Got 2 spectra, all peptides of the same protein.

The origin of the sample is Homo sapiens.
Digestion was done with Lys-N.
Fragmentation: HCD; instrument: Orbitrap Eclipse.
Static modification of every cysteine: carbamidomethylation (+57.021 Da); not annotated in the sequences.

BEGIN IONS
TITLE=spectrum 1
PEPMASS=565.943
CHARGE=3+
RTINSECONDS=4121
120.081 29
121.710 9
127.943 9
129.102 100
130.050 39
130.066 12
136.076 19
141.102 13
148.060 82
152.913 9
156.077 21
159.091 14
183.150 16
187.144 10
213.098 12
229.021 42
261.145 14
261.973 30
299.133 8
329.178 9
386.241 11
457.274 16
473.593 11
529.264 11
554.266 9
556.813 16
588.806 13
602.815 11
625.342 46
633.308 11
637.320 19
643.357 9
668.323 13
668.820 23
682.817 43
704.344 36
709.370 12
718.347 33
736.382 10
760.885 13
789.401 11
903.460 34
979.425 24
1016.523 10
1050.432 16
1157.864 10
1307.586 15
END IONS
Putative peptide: KSAVAWEERFCALE
Match probability: 0.99
Peak labels: y1 +E (148.060); y2 +L (261.145); b4 (386.241); b5 +A (457.274); b6 +W (643.357); b10 2+ (602.815); b11 2+ +C (682.817); b12 2+ +A (718.347); y1-H2O (130.050); b6-H2O (625.342); imm. F (120.081); imm. W (159.091)

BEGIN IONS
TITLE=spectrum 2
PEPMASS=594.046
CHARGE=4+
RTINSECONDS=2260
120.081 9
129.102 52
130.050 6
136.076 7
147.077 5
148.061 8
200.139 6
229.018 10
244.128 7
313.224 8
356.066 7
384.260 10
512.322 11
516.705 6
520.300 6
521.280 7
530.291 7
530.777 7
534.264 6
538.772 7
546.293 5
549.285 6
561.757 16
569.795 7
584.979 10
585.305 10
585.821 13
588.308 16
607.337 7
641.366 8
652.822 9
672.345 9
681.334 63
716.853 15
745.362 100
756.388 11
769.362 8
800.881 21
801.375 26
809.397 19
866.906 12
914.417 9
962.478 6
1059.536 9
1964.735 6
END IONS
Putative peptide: KALAQEDQGAGEVERTSRAVEE
Match probability: 0.99
Peak labels: y1 +E (148.061); y9 2+ (538.772); y10 2+ +V (588.308); y11 2+ +E (652.822); y12 2+ +G (681.334); y13 2+ +A (716.853); y14 2+ +G (745.362); y15 2+ +Q (809.397); y16 2+ +D (866.906); b2 +KA (200.139); b3 +L (313.224); b4 +A (384.260); b5 +Q (512.322); b6 +E (641.366); b7 +D (756.388); y1-H2O (130.050); y5-H2O (585.305); y15-NH3 2+ (800.881); y15-NH3 2+ 13C (801.375)

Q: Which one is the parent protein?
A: Spectrin beta chain, non-erythrocytic 2 (SPTBN2, O15020).